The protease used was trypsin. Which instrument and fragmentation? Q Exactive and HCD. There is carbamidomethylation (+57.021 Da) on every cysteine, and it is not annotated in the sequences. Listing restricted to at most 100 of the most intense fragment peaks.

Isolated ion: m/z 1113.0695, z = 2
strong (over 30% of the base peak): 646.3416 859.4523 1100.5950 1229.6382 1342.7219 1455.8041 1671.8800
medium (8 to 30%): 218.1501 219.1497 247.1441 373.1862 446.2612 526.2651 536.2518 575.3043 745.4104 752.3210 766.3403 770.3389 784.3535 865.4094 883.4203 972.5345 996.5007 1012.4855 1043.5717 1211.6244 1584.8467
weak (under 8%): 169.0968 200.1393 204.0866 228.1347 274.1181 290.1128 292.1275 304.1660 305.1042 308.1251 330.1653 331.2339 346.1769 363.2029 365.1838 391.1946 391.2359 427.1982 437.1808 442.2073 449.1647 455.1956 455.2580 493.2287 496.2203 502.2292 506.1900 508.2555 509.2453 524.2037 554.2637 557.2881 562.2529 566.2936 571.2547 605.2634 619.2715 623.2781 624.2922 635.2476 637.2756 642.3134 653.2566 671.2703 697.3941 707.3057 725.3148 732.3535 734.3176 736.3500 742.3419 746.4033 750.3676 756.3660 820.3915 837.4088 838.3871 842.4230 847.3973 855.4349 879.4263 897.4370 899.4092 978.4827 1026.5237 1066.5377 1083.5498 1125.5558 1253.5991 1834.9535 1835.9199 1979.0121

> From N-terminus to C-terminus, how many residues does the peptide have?
21 residues.

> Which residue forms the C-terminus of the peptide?
Lysine, K.

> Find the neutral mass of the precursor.
2224.124 Da, found by subtracting 1.00728 from the m/z and multiplying the difference by 2.

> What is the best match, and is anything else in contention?
  VFGSYSELIEGALNVAEDIAK [very strong]

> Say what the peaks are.
200.14 y2-H2O+, 218.15 y2+, 219.15 a2+, 228.13 int. LN, 247.14 b2+, 274.12 int. FGS-H2O, 290.11 int. GSY-H2O, 292.13 int. FGS, 304.17 b3+, 308.13 int. GSY, 330.17 int. SEL, 331.23 y3+, 363.20 a4+, 373.19 b4-H2O+, 391.19 b4+, 446.26 y4+, 455.20 int. FGSY, 493.23 int. YSEL, 526.27 a5+, 536.25 b5-H2O+, 554.26 b5+, 557.29 y5-H2O+, 575.30 y5+, 623.28 b6-H2O+, 646.34 y6+, 742.34 a7+, 745.41 y7+, 752.32 b7-H2O+, 770.34 b7+, 842.42 y8-NH3+, 859.45 y8+, 865.41 b8-H2O+, 883.42 b8+, 972.53 y9+, 996.50 b9+, 1043.57 y10+, 1100.60 y11+, 1125.56 b10+, 1211.62 y12-H2O+, 1229.64 y12+, 1253.60 b12+, 1342.72 y13+, 1455.80 y14+, 1584.85 y15+, 1671.88 y16+, 1834.95 y17+, 1979.01 y19+

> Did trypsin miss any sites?
Count: 0.